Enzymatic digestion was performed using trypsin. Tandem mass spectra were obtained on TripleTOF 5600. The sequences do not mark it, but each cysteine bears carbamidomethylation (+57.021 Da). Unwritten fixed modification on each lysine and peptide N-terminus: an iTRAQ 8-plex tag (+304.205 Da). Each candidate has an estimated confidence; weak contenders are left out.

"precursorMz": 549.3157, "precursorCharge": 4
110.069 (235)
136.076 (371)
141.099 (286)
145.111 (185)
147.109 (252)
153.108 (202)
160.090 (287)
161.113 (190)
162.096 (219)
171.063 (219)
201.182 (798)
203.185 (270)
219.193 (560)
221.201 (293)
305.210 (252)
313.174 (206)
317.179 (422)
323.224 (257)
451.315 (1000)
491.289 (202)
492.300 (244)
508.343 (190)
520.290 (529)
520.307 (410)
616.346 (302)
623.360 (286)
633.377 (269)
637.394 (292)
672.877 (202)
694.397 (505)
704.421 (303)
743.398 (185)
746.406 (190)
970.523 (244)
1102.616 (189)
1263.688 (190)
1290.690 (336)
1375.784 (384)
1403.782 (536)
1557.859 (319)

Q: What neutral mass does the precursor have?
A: Take the m/z, subtract 1.00728, multiply what remains by 4, and you get 2193.234 Da.

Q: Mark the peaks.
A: 451.315 y1 +K, 637.394 y2 +W, 520.307 b2 +TN, 633.377 b3 +L, 704.421 b4 +A, 1290.690 b9, 1403.782 b10 +L, 1557.859 b12 +PG, 492.300 a2, 1375.784 a10, 305.210 cleaved tag

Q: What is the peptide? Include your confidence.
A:
1) TNLAMMRPALPGWK (high)

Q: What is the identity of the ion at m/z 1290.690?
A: You are looking at b9 at m/z 1290.690, which corresponds to the first 9 residues (TNLAMMRPA), charge 1+.

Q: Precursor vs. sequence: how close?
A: m/z (calc) = 549.3167; error = -1.8 ppm.

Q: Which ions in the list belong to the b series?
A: b2, b3, b4, b9, b10 and b12.